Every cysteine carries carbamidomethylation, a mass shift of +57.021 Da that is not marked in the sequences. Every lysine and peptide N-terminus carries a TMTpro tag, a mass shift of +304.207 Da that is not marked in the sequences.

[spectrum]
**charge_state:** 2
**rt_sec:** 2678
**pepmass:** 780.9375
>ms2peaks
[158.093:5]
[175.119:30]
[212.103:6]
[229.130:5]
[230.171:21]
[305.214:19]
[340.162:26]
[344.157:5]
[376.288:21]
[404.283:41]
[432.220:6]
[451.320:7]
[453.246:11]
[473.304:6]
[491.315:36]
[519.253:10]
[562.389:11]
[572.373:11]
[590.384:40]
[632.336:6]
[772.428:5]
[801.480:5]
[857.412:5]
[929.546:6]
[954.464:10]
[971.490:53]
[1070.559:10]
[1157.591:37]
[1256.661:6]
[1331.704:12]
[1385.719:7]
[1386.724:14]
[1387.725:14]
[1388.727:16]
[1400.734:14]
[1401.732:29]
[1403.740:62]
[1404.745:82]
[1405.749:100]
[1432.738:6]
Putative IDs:
* VSVPNQISAGER: almost certain, 99%
PTMs: only the fixed ones
Formula: C60[13C]7H114N18[15N]2O22
Calculated mass: 1559.8592 Da
Share of listed intensity explained: 51%
Backbone bonds with an ion: 8 of 11
Order taken from the database: P4-N5, A9-E11
Fragment assignments: y9+ (971.490); b1+ (404.283); b3+ (590.384); y11+ (1157.591); b2+ (491.315); y1+ (175.119); int PNQ (340.162); a1+ (376.288); whole tag (305.214); int PNQI (453.246); b3-H2O+ (572.373); a3+ (562.389); y9-NH3+ (954.464); y5+ (519.253); y10+ (1070.559); int PN (212.103); b6+ (929.546); y4+ (432.220); b2-H2O+ (473.304); y6+ (632.336); y3-NH3+ (344.157); y1-NH3+ (158.093); b5+ (801.480); precursor-NH3++ (772.428); y8-NH3+ (857.412)

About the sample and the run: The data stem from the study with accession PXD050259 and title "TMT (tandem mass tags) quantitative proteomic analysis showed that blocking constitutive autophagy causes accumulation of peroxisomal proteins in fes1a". Taxon: Arabidopsis thaliana. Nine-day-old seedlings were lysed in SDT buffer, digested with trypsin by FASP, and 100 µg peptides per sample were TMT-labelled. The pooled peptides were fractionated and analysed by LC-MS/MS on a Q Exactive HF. Conditions of this sample: material: seedlings; medium: MS solid medium. Enzyme: trypsin. Fragment spectra were generated by HCD and measured on Q Exactive HF.